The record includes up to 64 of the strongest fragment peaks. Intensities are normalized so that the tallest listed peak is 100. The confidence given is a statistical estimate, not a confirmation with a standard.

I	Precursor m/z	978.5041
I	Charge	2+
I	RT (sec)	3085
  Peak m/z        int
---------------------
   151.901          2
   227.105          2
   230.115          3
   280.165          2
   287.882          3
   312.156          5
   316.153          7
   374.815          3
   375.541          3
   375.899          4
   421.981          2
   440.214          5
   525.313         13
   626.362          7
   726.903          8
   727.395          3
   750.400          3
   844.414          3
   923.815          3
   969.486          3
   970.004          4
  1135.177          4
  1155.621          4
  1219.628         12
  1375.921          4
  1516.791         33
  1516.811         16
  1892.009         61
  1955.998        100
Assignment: (pyro)-QVTQPTVGM(ox)NFKTPRGPV
Confidence in the match: 90%
Could also be: n/a
Calculated monoisotopic mass: 1954.9935 Da | Mass error: +0.1 ppm | Intensity explained: 55% | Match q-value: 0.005 | Organism: Homo sapiens | Residues whose order the peaks leave open: Q1-T3, P5-V7, G8-K12, P14-V18
Interpreted peaks:
mz,ion
1955.998,p
1516.791,y_14
525.313,y_5
1219.628,y_11
626.362,y_6
312.156,b_3
440.214,b_4
1155.621,y_11-CH4SO

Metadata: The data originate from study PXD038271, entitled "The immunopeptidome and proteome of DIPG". Sample: Homo sapiens. Protease digestion: not performed.